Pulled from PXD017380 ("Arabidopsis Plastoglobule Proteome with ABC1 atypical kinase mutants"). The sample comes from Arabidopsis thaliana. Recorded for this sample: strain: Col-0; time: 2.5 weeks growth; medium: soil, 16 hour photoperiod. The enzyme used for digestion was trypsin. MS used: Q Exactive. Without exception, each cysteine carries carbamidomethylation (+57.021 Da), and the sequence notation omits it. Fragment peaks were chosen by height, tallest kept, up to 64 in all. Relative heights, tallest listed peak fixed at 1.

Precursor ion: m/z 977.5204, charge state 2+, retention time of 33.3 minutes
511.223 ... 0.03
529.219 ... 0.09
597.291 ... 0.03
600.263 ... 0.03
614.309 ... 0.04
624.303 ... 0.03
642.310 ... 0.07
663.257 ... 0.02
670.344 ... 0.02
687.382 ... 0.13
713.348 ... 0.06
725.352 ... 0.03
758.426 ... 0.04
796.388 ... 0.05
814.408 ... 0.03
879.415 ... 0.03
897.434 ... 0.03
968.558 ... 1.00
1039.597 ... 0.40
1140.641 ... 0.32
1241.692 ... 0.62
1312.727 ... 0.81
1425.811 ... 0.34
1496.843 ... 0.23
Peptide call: AGEAEALATTAPLAPVTSQR (highly likely, 90%)
PTMs: none | Elemental formula: C83H140N24O30 | Calculated mass: 1953.0167 Da | Precursor error: +4.9 ppm | Share of listed intensity explained: 96% | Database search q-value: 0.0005 | Protein: Probable peroxygenase 3 (PXG3, O22788) | Position in protein: 2-21 | Species: Arabidopsis thaliana | Neutral mass: 1953.026 Da
Explained peaks:
| m/z | ion |
|---|---|
| 687.382 | y6 |
| 758.426 | y7 |
| 968.558 | y9 |
| 1039.597 | y10 |
| 1140.641 | y11 |
| 1241.692 | y12 |
| 1312.727 | y13 |
| 1425.811 | y14 |
| 1496.843 | y15 |
| 529.219 | b6 |
| 642.310 | b7 |
| 713.348 | b8 |
| 814.408 | b9 |
| 670.344 | y6-17 |
| 511.223 | b6-18 |
| 624.303 | b7-18 |
| 796.388 | b9-18 |
| 897.434 | b10-18 |